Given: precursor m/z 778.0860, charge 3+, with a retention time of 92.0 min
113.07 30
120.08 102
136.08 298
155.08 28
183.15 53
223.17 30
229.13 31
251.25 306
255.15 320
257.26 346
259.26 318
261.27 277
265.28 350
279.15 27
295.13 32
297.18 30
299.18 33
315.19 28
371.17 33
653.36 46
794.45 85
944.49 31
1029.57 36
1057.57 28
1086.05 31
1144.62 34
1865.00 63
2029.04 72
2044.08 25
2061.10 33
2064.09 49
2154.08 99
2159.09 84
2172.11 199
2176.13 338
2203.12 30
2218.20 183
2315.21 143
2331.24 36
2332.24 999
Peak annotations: y_7 794.45, y_18 1865.00, b_3 +[TMTpro]-YGQ 653.36, b_6 +FSG 944.49, b_7 +L 1057.57, b_17 2044.08, y_11-NH3 1144.62, a_7 1029.57, imm(F) 120.08, imm(Y) 136.08
Peptide: [TMTpro]-YGQFSGLNPGGRPITPPRN [85%]
Chemical formula: C98[13C]7H163N29[15N]2O29 | Calculated mass: 2331.2409 Da | Backbone bonds with an ion: 6 of 18 | Precursor neutral mass: 2331.236 Da | Termini: one end was not made by the enzyme | Residues the ladder does not order: G2-Q3, F4-G6, N8-R12, P13-P17, R18-N19

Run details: Species of origin: Cricetulus griseus. Protein cleavage by trypsin. Instrument for these spectra: timsTOF Pro.